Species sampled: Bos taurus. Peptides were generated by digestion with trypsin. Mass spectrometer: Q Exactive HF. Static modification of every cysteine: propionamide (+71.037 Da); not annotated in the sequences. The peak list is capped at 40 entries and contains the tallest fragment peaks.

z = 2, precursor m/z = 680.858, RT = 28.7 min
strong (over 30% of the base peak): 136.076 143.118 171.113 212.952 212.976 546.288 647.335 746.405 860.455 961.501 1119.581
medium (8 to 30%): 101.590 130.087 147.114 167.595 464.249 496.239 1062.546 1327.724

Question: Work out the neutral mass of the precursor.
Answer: Subtract 1.00728 from the m/z and multiply the result by 2: 1359.701 Da.

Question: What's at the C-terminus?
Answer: K, lysine.

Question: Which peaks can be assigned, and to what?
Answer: 130.087 is y1-NH3 | 143.118 is a2 | 147.114 is y1 | 171.113 is b2 | 546.288 is y5 | 647.335 is y6 | 746.405 is y7 | 860.455 is y8 | 961.501 is y9 | 1062.546 is y10 | 1119.581 is y11

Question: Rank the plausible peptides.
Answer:
1) GIAGTTNVTGDQVK, 0.99

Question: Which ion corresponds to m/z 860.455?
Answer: You are looking at y8 at m/z 860.455, which corresponds to the last 8 residues (NVTGDQVK), charge 1+.

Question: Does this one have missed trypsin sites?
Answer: The peptide contains none.

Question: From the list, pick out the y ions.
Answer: y1, y5, y6, y7, y8, y9, y10 and y11.